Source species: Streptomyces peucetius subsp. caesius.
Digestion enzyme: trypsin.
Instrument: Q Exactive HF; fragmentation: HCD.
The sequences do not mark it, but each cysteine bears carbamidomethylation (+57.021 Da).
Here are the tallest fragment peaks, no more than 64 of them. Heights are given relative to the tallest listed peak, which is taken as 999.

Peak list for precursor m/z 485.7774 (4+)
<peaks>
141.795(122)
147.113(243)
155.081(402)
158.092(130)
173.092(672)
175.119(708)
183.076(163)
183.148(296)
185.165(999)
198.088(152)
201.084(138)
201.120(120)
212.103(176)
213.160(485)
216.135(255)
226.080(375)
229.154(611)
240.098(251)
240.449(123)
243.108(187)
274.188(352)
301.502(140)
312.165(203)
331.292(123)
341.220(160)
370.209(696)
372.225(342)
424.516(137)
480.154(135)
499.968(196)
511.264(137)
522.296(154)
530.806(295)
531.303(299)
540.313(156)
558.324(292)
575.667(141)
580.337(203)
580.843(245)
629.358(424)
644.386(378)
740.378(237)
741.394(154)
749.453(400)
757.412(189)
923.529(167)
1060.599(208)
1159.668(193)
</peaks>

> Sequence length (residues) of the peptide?
Number of residues: 18.

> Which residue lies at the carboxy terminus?
Lysine, symbol K.

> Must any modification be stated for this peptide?
No reportable modification.

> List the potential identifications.
AEQNPLKVHNLRPAPGAK (prob. 99%)

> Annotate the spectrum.
a_2 173.092
y_14 2+ 749.453
y_12 2+ 644.386
y_4 372.225
y_10 2+ isotope 531.303
y_10 2+ 530.806
y_11 2+ isotope 580.843
y_1 147.113
y_10 1060.599
y_11 2+ 580.337
y_14 3+ 499.968
y_11 1159.668
y_9 923.529
b_2-H2O 183.076
y_6 540.313
y_10-NH3 2+ 522.296
b_2 201.084
y_2-NH3 201.120

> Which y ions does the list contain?
y1, y4, y6, y9, y10, y11, y12 and y14.